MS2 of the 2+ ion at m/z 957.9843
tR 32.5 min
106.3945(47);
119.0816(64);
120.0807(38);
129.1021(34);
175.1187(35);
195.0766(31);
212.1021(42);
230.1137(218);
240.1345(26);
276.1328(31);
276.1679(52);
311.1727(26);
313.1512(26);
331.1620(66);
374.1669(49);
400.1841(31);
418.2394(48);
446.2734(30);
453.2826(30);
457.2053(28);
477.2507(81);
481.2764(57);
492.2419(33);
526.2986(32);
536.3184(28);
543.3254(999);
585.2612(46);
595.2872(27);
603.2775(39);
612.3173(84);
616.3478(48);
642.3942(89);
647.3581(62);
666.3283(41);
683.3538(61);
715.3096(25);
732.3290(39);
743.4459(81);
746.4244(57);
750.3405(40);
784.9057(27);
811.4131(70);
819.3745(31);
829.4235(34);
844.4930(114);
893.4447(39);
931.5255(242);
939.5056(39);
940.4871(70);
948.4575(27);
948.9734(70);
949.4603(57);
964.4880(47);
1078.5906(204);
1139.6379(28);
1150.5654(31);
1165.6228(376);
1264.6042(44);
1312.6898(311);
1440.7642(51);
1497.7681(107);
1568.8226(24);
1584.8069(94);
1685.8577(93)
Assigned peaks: 120.0807 = immonium F; 175.1187 = y(1)+; 212.1021 = b(2)-H2O+; 230.1137 = b(2)+; 276.1328 = internal QF; 276.1679 = y(2)+; 313.1512 = b(3)-H2O+; 331.1620 = b(3)+; 374.1669 = internal QTSG; 400.1841 = b(4)-H2O+; 446.2734 = y(4)+; 457.2053 = b(5)-H2O+; 526.2986 = y(5)-NH3+; 543.3254 = y(5)+; 585.2612 = b(6)-H2O+; 603.2775 = b(6)+; 642.3942 = y(6)+; 732.3290 = b(7)-H2O+; 743.4459 = y(7)+; 750.3405 = b(7)+; 819.3745 = b(8)-H2O+; 844.4930 = y(8)+; 931.5255 = y(9)+; 948.9734 = p-H2O++; 949.4603 = p-NH3++; 1078.5906 = y(10)+; 1165.6228 = y(11)+; 1312.6898 = y(12)+; 1440.7642 = y(13)+; 1497.7681 = y(14)+; 1584.8069 = y(15)+; 1685.8577 = y(16)+
Ranking:
1. TQTSGQFSFSTTVPGITR, almost certain, 99%
Precursor mass error: +3.0 ppm
Matched intensity: 73%
Cleavages seen: 15 of 17
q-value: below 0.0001
Source protein: NAD-dependent epimerase/dehydratase (Celly_2635, F0R9V7)
Measured neutral mass: 1913.954 Da
Stretches of unproven order: T1-Q2, G15-I16

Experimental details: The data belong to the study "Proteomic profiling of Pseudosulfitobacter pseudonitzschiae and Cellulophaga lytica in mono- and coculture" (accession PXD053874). Species listed for the study: Cellulophaga lytica and Pseudosulfitobacter pseudonitzschiae. Sample conditions: material: cells from agar colonies; medium: RMAR agar (1.2% agar). The digest was prepared with trypsin. Precursors were fragmented using HCD; instrument: Orbitrap Exploris 480.